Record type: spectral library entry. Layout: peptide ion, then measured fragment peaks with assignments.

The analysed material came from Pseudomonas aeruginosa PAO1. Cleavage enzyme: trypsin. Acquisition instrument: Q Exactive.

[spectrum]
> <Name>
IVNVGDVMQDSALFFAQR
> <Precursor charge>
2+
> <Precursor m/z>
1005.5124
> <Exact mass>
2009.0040
mass/charge | int | label
----- | ----- | -----
169.097 | 21 | 
175.118 | 139 | y1+
185.164 | 275 | a2+
186.123 | 266 | VN-CO internal
210.024 | 31 | 
213.159 | 281 | b2+
214.118 | 318 | VN internal
272.123 | 120 | VGD internal
282.180 | 27 | 
286.150 | 21 | y2-NH3+
303.177 | 99 | y2+
313.186 | 58 | VNV internal
327.202 | 814 | b3+
327.241 | 27 | 
343.203 | 74 | 
369.139 | 25 | 
370.207 | 31 | VNVG internal
371.190 | 24 | VGDV internal
374.214 | 243 | y3+
381.250 | 30 | 
385.207 | 28 | 
386.166 | 159 | NVGD internal
398.276 | 146 | a4+
426.271 | 114 | b4+
457.237 | 52 | 
467.223 | 26 | 
468.211 | 95 | 
483.294 | 22 | b5+
485.235 | 117 | 
521.282 | 356 | y4+
567.279 | 48 | 
570.319 | 21 | 
580.307 | 32 | b6-H2O+
581.291 | 74 | b6-NH3+
584.301 | 23 | 
598.317 | 159 | b6+
668.349 | 341 | y5+
679.381 | 21 | b7-H2O+
680.361 | 85 | b7-NH3+
697.382 | 88 | b7+
781.435 | 187 | y6+
828.424 | 25 | b8+
829.450 | 59 | 
852.472 | 139 | y7+
939.501 | 452 | y8+
997.507 | 25 | 
999.565 | 22 | 
1054.530 | 437 | y9+
1098.514 | 21 | 
1165.567 | 66 | y10-NH3+
1182.585 | 536 | y10+
1240.700 | 23 | 
1278.583 | 26 | 
1296.626 | 30 | 
1313.627 | 921 | y11+
1339.776 | 57 | 
1412.698 | 317 | y12+
1527.728 | 228 | y13+
1566.743 | 21 | y14-H2O+
1567.709 | 26 | y14-NH3+
1584.746 | 1000 | y14+
1683.813 | 148 | y15+
1797.858 | 99 | y16+
1907.898 | 47 | 
Probability correct: 99%

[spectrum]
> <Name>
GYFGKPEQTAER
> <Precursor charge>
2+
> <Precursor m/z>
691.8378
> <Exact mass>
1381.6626
mass/charge | int | label
----- | ----- | -----
115.021 | 19 | 
120.081 | 255 | immonium F
123.989 | 58 | 
129.102 | 313 | 
133.061 | 24 | 
136.076 | 22 | immonium Y
147.113 | 22 | 
160.042 | 90 | 
175.119 | 108 | y1+
178.054 | 83 | 
186.124 | 164 | 
191.119 | 84 | 
192.015 | 21 | 
193.098 | 79 | a2+
203.122 | 22 | 
210.025 | 1000 | 
212.020 | 149 | 
219.112 | 112 | 
221.094 | 64 | b2+
226.156 | 22 | 
231.116 | 30 | 
241.997 | 248 | 
243.993 | 92 | 
244.093 | 97 | 
244.166 | 240 | 
246.157 | 24 | 
251.053 | 61 | 
262.151 | 51 | 
315.204 | 53 | 
317.952 | 20 | 
333.192 | 56 | FGK internal
334.140 | 53 | 
351.167 | 50 | 
378.186 | 98 | 
425.182 | 26 | b4+
449.226 | 26 | 
457.293 | 29 | 
462.198 | 68 | 
462.270 | 22 | 
464.793 | 27 | 
465.723 | 22 | 
466.242 | 72 | 
479.753 | 32 | y8++
581.797 | 31 | y10++
604.308 | 25 | y5+
683.389 | 31 | 
684.378 | 58 | 
745.384 | 135 | 
747.400 | 29 | 
810.394 | 32 | 
810.878 | 95 | 
811.386 | 146 | 
816.426 | 59 | 
830.399 | 559 | y7+
892.486 | 21 | 
920.459 | 67 | 
921.479 | 104 | 
927.496 | 20 | 
930.443 | 202 | 
1015.519 | 103 | y9+
1028.479 | 27 | 
1045.489 | 148 | 
1158.588 | 56 | 
1159.584 | 72 | 
Probability correct: 99%

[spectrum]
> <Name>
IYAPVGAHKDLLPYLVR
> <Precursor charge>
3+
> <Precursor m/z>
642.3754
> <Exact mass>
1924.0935
mass/charge | int | label
----- | ----- | -----
136.075 | 988 | immonium Y
159.112 | 119 | 
169.096 | 86 | AP internal
169.133 | 120 | PV-CO internal
173.092 | 44 | 
175.118 | 240 | y1+
178.053 | 81 | 
197.128 | 97 | PV internal
201.123 | 80 | 
207.112 | 109 | 
210.026 | 62 | 
239.971 | 68 | 
249.159 | 1000 | a2+
266.160 | 40 | HK internal
272.170 | 39 | 
277.154 | 601 | b2+
322.187 | 66 | 
324.197 | 139 | y5++
325.186 | 107 | APVG internal
348.191 | 113 | b3+
390.208 | 110 | 
462.246 | 76 | PVGAH internal
466.269 | 65 | 
505.236 | 77 | 
526.980 | 38 | 
576.276 | 101 | 
590.342 | 42 | PVGAHK internal
607.358 | 87 | 
627.370 | 118 | y10++
633.350 | 163 | 
633.853 | 167 | 
647.386 | 642 | y5+
678.394 | 67 | 
691.400 | 198 | y12++
707.312 | 132 | 
724.395 | 99 | 
735.403 | 75 | 
740.933 | 74 | y13++
741.434 | 95 | y13++ 13C
760.470 | 89 | y6+
774.379 | 77 | 
775.399 | 41 | 
780.430 | 74 | 
788.934 | 40 | 
789.460 | 855 | y14++
815.972 | 142 | y15-H2O++
824.978 | 830 | y15++
831.424 | 41 | 
832.426 | 76 | 
838.362 | 75 | 
849.419 | 78 | 
869.963 | 110 | 
870.456 | 131 | 
873.559 | 116 | y7+
906.513 | 227 | y16++
907.009 | 325 | y16++ 13C
922.485 | 85 | 
931.530 | 84 | 
988.576 | 289 | y8+
1002.572 | 81 | 
1049.588 | 39 | 
1116.677 | 190 | y9+
1146.648 | 38 | 
1253.736 | 112 | y10+
Probability correct: 90%

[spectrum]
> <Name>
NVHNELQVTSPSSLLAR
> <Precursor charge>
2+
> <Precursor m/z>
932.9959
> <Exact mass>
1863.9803
mass/charge | int | label
----- | ----- | -----
175.118 | 210 | y1+
178.053 | 177 | 
210.025 | 840 | 
301.151 | 194 | 
333.166 | 257 | b3-H2O+
351.176 | 310 | b3+
465.213 | 176 | b4+
577.233 | 211 | b5-NH3+
594.263 | 559 | b5+
707.349 | 308 | b6+
737.467 | 554 | 
743.440 | 601 | y7+
818.404 | 198 | 
826.443 | 746 | y15++
830.475 | 717 | y8+
835.405 | 570 | b7+
924.474 | 677 | prec-NH3++
1030.587 | 1000 | y10+
1128.485 | 254 | 
1154.680 | 191 | 
1158.638 | 767 | y11+
1271.739 | 315 | y12+
1400.773 | 244 | y13+
1514.813 | 725 | y14+
Probability correct: 99%